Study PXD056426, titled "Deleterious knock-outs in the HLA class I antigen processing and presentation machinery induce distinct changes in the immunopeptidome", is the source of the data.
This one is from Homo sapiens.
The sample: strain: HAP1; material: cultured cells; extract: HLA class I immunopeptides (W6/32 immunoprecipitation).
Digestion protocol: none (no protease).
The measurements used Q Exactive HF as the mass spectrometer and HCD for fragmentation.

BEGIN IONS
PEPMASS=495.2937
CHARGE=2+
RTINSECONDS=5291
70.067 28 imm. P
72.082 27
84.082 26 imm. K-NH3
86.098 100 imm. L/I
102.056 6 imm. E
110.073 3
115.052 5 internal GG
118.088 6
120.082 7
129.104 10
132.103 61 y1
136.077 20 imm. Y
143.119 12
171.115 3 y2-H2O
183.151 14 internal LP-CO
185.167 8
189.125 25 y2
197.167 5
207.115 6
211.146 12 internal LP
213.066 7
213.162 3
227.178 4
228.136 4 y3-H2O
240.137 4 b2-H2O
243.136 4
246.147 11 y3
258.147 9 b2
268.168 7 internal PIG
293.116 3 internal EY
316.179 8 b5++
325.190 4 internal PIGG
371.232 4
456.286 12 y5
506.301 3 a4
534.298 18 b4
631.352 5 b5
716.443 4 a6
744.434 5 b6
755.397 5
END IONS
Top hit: KEYLPIGGL
ID confidence: 95%
Mods: none
Elemental formula: C47H76N10O13
Explained intensity: 78%
Cleavages seen: 6 of 8
From protein: Aspartate aminotransferase, mitochondrial (GOT2, P00505)
Residues: 94-102